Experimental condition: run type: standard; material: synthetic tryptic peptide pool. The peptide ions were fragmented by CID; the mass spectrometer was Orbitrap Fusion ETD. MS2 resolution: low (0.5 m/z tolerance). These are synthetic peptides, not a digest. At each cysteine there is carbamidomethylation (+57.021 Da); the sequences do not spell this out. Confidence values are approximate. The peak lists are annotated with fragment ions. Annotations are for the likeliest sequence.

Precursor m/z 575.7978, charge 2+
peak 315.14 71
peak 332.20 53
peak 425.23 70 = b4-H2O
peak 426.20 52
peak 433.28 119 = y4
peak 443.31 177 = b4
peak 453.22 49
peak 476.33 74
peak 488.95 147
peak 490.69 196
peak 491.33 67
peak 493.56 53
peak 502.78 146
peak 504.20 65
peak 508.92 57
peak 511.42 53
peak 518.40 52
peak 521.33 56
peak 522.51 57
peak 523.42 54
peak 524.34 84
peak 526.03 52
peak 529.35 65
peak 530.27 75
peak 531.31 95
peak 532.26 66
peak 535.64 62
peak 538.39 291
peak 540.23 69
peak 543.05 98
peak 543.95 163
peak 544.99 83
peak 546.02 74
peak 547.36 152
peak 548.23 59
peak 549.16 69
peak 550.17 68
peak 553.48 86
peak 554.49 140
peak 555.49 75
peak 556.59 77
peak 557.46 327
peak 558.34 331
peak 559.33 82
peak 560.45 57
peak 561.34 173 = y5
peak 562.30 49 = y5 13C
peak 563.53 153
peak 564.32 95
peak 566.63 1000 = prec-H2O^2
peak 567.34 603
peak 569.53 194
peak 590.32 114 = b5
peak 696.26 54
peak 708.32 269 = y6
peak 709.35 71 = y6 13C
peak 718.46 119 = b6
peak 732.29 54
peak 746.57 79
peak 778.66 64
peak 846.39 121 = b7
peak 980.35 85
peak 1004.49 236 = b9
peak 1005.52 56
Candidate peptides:
1. KNTVFQQGTQ: 99%
Formula: C49H79N15O17; Monoisotopic mass: 1149.5778 Da; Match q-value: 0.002; Specificity: one end was not made by the enzyme; Order taken from the database: K1-V4, G8-T9